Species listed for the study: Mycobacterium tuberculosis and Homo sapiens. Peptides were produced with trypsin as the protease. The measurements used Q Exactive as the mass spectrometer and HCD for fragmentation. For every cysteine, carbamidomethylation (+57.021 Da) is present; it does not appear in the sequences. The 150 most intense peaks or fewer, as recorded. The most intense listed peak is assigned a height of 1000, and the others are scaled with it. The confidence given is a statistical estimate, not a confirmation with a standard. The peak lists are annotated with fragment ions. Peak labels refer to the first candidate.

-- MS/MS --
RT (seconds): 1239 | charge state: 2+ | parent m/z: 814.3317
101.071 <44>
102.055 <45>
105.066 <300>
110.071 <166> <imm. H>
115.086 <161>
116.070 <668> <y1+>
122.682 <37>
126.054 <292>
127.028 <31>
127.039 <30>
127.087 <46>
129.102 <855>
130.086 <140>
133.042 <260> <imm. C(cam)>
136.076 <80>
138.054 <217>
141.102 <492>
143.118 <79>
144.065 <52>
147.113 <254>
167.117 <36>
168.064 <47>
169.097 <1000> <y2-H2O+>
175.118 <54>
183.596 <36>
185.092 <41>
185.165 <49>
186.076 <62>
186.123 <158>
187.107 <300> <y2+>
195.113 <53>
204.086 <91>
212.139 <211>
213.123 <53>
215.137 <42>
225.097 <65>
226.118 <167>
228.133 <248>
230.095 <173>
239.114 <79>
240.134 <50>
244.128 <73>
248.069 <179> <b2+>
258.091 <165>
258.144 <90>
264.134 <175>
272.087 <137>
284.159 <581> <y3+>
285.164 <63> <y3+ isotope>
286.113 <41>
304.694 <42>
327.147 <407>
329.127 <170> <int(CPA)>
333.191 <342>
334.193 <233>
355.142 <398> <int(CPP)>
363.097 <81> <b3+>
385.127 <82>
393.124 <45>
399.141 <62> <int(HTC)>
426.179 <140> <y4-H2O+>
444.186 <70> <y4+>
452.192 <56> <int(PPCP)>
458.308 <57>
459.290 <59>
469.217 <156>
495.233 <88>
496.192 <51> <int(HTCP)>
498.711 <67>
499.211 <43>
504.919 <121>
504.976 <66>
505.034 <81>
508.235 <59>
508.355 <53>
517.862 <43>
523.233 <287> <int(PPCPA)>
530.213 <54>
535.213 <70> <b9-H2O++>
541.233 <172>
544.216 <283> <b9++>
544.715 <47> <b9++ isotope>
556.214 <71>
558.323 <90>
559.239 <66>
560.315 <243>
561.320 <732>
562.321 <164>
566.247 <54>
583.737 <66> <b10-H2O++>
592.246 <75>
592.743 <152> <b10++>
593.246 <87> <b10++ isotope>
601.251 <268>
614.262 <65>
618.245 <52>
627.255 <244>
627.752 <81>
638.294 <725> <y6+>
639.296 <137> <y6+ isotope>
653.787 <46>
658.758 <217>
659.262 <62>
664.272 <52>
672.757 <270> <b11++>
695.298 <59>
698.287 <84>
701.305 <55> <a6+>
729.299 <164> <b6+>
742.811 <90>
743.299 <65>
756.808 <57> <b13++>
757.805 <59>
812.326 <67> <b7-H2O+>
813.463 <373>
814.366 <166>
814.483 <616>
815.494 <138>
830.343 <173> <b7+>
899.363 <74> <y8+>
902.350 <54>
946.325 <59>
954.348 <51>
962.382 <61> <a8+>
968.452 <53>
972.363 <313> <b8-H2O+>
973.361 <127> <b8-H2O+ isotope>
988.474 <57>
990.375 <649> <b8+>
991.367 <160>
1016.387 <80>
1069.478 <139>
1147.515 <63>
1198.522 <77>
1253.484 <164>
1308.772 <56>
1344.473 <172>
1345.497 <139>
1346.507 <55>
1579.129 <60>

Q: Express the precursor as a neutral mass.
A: 1626.649 Da, from (m/z − 1.00728) × 2.

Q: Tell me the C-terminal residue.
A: P = proline.

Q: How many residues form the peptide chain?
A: 14 amino acid residues.

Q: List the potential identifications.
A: SCDKTHTCPPCPAP
Certainty: 99%

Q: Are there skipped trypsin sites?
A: missed=1; after K4.

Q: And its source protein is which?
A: Immunoglobulin gamma-1 heavy chain (P0DOX5, Homo sapiens), residues 221 to 234; it is shared, with other genes numbering 1.

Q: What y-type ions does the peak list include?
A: y1, y2, y3, y4, y6 and y8.